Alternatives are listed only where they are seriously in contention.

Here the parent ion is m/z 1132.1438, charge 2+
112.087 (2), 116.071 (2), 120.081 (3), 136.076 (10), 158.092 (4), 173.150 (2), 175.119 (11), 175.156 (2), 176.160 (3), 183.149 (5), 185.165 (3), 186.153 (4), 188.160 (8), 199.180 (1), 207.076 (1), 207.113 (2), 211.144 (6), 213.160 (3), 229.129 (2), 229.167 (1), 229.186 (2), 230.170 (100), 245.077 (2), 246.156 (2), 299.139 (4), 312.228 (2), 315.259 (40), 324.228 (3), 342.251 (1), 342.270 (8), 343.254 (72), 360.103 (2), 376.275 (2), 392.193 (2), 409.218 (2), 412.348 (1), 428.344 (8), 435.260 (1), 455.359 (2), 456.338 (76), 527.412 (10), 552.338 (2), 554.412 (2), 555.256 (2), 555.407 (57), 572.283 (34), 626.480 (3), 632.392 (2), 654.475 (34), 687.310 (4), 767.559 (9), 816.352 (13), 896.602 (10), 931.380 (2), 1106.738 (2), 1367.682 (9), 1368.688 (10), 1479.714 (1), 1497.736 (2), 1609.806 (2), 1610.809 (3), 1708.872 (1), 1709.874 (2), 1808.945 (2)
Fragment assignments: y(1) +R at 175.119 | y(2) +A at 246.156 | y(3) +Y at 409.218 | y(4) +Y at 572.283 | y(5) +D at 687.310 | y(6) +E at 816.352 | y(7) +D at 931.380 | y(11) at 1367.682 | y(13) +IE at 1609.806 | y(14) +V at 1708.872 | b(1) +(+229.16)-I at 343.254 | b(2) +L at 456.338 | b(3) +V at 555.407 | b(4) +V at 654.475 | b(5) +I at 767.559 | b(6) +E at 896.602 | b(8) +PL at 1106.738 | y(1)-NH3 at 158.092 | y(2)-NH3 at 229.129 | y(3)-NH3 at 392.193 | y(4)-NH3 at 555.256 | a(1) at 315.259 | a(2) at 428.344 | a(3) at 527.412 | a(4) at 626.480 | PL-CO internal at 183.149 | LV-CO internal at 185.165 | PL internal at 211.144 | LV internal at 213.160 | DE internal at 245.077 | LVV internal at 312.228 | PLL internal at 324.228 | DED internal at 360.103 | PLLID internal at 552.338 | Imm-R-NH3 at 112.087 | Imm-Y at 136.076 | cleaved tag at 230.170 | y(11) iso1 at 1368.688 | y(13) iso1 at 1610.809 | y(14) iso1 at 1709.874
First choice: (+229.16)-ILVVIEPLLIDEDYYAR
Confidence: 99%
Close rivals: -
Elemental formula: C104[13C]4H172N21[15N]O30 | Error: +0.7 ppm | Explained intensity: 90% | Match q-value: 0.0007 | Protein match: Splicing factor 3B subunit 1 (Sf3b1, Q99NB9) | Taxon: Mus musculus | Neutral mass: 2262.273 Da

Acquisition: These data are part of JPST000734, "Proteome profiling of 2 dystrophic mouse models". The sample is from Mus musculus. Muscle cryosections lysed in SDS, filter-aided digestion with trypsin, TMT10plex labelling, IPG-IEF pH 3.7-4.9 peptide fractionation; nanoLC C18 with DMSO/formic acid gradient, Q Exactive data-dependent top-5 HCD. Sample conditions: strain: C57BL/6 background; material: tibialis anterior muscle; health: mixed: healthy and Duchenne muscular dystrophy models; time: 80 weeks of age; multiplexed genotypes: wild type, mdx, mdx52 (3 mice each); fraction: IEF fraction 17. The protein sample was treated with trypsin for digestion. The measurements used Q Exactive as the mass spectrometer and HCD for fragmentation.